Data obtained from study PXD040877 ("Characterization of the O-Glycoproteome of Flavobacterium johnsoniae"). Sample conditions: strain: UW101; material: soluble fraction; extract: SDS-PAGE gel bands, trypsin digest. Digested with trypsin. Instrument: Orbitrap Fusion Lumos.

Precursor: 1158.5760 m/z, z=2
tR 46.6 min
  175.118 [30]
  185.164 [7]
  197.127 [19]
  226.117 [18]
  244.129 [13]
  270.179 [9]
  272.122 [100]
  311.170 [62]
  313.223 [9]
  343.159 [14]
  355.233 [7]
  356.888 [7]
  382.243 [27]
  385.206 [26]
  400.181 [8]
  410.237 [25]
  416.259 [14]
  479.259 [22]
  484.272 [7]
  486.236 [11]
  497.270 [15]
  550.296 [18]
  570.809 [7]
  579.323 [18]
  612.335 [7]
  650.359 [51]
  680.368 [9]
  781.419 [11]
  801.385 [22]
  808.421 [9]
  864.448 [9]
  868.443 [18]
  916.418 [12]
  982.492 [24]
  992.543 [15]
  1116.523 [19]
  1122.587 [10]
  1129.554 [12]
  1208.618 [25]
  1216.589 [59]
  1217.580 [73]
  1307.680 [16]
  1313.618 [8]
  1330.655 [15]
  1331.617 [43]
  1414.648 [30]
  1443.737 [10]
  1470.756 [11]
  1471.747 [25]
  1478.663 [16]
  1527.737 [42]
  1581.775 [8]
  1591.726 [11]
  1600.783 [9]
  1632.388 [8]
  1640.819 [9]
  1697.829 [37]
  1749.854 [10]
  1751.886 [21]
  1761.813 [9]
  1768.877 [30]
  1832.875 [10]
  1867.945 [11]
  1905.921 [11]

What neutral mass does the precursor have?
Taking the proton mass 1.00728 off the m/z and then multiplying by 2 gives 2315.137 Da.

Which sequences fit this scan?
{"DGVIVAGLLM[+15.9949]DSFNSTTYQIR": "99%"}

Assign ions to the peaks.
  175.118 y1
  244.129 a3
  270.179 internal GVI
  272.122 b3
  355.233 internal AGLL
  385.206 b4
  416.259 y3
  484.272 b5
  579.323 y4
  612.335 b7
  680.368 y5
  781.419 y6
  868.443 y7
  982.492 y8
  1129.554 y9
  1216.589 y10
  1313.618 y11-H2O
  1331.617 y11
  1414.648 y12-CH4SO
  1478.663 y12
  1527.737 y13-CH4SO
  1591.726 y13
  1640.819 y14-CH4SO
  1697.829 y15-CH4SO
  1761.813 y15
  1768.877 y16-CH4SO
  1832.875 y16
  1867.945 y17-CH4SO

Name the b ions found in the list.
b3, b4, b5 and b7.

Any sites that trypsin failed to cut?
No site was missed.

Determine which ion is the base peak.
Ion b3 is the peak at m/z 272.122: the first 3 residues (DGV), charge 1+.

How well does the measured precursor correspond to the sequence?
The theoretical m/z is 1158.5807, which gives an error of -4.0 ppm.